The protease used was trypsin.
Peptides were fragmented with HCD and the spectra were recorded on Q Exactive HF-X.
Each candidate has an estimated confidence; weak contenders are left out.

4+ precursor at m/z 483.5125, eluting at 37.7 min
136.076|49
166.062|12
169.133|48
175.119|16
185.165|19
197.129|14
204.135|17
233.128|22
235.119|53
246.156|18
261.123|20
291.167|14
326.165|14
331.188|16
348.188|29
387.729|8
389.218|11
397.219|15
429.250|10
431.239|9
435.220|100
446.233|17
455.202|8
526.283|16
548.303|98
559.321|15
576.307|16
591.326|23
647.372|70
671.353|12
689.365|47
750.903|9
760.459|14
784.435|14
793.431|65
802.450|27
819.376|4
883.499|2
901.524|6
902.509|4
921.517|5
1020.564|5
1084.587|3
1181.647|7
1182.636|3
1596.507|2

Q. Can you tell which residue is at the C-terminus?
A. R = arginine.

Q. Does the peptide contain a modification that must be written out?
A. Modifications to report: none.

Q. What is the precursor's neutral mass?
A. Neutral mass = 4 × (m/z − 1.00728) = 1930.021 Da.

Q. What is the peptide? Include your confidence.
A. PVPHYGVPYKPHIAEAR
Probability: 99%

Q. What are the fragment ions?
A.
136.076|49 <imm. Y>
166.062|12 <unassigned>
169.133|48 <a2>
175.119|16 <y1>
185.165|19 <unassigned>
197.129|14 <b2>
204.135|17 <unassigned>
233.128|22 <unassigned>
235.119|53 <unassigned>
246.156|18 <y2>
261.123|20 <unassigned>
291.167|14 <unassigned>
326.165|14 <b6^2+>
331.188|16 <unassigned>
348.188|29 <unassigned>
387.729|8 <unassigned>
389.218|11 <int(PYK)>
397.219|15 <y7^2+>
429.250|10 <unassigned>
431.239|9 <b4>
435.220|100 <unassigned>
446.233|17 <y4>
455.202|8 <int(PHYG)>
526.283|16 <unassigned>
548.303|98 <unassigned>
559.321|15 <y5>
576.307|16 <unassigned>
591.326|23 <y10^2+>
647.372|70 <unassigned>
671.353|12 <unassigned>
689.365|47 <unassigned>
750.903|9 <y13^2+>
760.459|14 <unassigned>
784.435|14 <unassigned>
793.431|65 <y7>
802.450|27 <unassigned>
819.376|4 <unassigned>
883.499|2 <unassigned>
901.524|6 <unassigned>
902.509|4 <unassigned>
921.517|5 <y8>
1020.564|5 <unassigned>
1084.587|3 <y9>
1181.647|7 <y10>
1182.636|3 <unassigned>
1596.507|2 <unassigned>

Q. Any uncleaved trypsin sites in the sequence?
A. The peptide contains none.

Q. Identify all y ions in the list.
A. y1, y2, y4, y5, y7, y8, y9, y10 and y13.